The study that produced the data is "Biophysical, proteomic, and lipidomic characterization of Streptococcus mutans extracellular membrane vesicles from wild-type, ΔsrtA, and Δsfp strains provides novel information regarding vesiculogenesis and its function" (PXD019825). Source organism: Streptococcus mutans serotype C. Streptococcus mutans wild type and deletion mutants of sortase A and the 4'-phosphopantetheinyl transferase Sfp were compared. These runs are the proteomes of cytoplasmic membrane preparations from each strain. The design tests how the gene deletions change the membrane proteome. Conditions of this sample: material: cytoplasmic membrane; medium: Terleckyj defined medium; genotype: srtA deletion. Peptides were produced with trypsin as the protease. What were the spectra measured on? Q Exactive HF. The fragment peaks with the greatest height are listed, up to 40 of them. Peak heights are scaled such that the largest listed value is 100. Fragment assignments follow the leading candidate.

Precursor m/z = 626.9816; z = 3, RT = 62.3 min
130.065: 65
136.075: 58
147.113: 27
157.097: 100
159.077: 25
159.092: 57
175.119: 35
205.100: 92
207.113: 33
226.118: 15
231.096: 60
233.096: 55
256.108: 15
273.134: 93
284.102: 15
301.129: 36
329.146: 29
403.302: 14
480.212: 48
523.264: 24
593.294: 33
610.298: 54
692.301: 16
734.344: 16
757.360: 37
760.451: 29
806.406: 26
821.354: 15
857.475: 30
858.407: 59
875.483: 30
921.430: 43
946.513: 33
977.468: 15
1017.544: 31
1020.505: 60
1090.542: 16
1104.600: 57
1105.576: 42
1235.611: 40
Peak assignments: y1 at 147.113, y3 at 403.302, y6 at 760.451, y7 at 875.483, y8 at 946.513, y9 at 1017.544, y10 at 1104.600, y11 at 1235.611, b2 at 301.129, y7-H2O at 857.475, b2-NH3 at 284.102, b15-NH3^2 at 858.407, a2 at 273.134, Imm-W at 159.092
Sequences that fit:
1) NWTEIMSAADIEDKKK, probability 99%
Molecular formula: C81H131N21O28S
Theoretical neutral mass: 1877.9193 Da
Error: +1.9 ppm
Bonds covered: 9 of 15
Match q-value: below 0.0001
Protein match: Chorismate synthase (aroC, Q8DUW1)
Organism: Streptococcus mutans
Neutral mass: 1877.923 Da